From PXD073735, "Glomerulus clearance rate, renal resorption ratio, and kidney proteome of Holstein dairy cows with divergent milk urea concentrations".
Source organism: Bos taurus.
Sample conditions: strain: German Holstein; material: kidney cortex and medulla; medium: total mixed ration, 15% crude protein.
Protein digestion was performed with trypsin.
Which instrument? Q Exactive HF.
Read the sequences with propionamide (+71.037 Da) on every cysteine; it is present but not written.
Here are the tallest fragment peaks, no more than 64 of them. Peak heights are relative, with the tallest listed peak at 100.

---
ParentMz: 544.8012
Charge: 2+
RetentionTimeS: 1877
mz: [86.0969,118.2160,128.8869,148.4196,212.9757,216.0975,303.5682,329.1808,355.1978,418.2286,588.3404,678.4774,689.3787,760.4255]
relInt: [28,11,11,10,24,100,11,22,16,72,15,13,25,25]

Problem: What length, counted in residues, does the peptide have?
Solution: Its length is 11 residues.

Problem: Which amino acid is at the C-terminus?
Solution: Lysine [K].

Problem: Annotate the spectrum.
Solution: 86.0969 = L/I immonium, 216.0975 = b(2), 329.1808 = b(3), 355.1978 = int(GIPS), 418.2286 = y(4), 588.3404 = y(6), 689.3787 = y(7), 760.4255 = y(8)

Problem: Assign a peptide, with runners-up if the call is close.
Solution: TNLATGIPSSK 99%

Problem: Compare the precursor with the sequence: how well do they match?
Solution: Calculation gives m/z 544.8009, hence an error of +0.5 ppm.

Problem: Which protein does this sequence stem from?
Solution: Transmembrane protein 230 (TMEM230, Q5E975), residues 6 to 16 (shared; other genes: 2).

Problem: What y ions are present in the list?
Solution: y4, y6, y7 and y8.

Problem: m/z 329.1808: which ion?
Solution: The ion at m/z 329.1808 is b(3), corresponding to the first 3 residues (TNL), charge 1+.